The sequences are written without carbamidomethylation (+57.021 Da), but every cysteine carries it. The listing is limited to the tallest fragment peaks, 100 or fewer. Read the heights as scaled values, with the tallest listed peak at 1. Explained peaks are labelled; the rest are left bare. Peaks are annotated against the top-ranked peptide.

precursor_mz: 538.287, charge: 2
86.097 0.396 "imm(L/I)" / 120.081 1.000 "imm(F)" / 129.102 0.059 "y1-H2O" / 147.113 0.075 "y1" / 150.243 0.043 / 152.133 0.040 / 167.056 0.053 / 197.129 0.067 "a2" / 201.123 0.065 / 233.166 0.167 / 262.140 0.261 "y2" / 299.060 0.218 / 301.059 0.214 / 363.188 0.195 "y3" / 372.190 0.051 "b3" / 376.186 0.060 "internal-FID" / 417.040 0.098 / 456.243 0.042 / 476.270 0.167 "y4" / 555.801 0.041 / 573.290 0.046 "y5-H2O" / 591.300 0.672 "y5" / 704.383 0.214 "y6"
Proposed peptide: [Gln->pyro-Glu]-QLFIDLTDK [99%]
PTMs: cyclisation to pyroglutamate on the N-terminus
Explained intensity: 77%
Protein match: Phospho-2-dehydro-3-deoxyheptonate aldolase (BJF96_g4741, A0A2J8FQD2)
Order not fixed by the main ion series: Q1-F3

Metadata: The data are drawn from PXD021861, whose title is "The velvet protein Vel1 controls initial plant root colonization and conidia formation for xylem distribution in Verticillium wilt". Organism of origin: Verticillium dahliae JR2. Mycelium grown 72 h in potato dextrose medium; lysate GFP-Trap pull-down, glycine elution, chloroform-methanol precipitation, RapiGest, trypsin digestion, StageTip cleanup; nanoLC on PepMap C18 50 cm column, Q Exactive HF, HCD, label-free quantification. Sample details: strain: JR2; material: mycelium; medium: potato dextrose medium; time: 72 h growth; extract: GFP-Trap affinity pull-down. Protease for the digest: trypsin. These spectra were measured on Q Exactive HF. Fragments with a clear isotope pattern were recalculated as singly charged ions.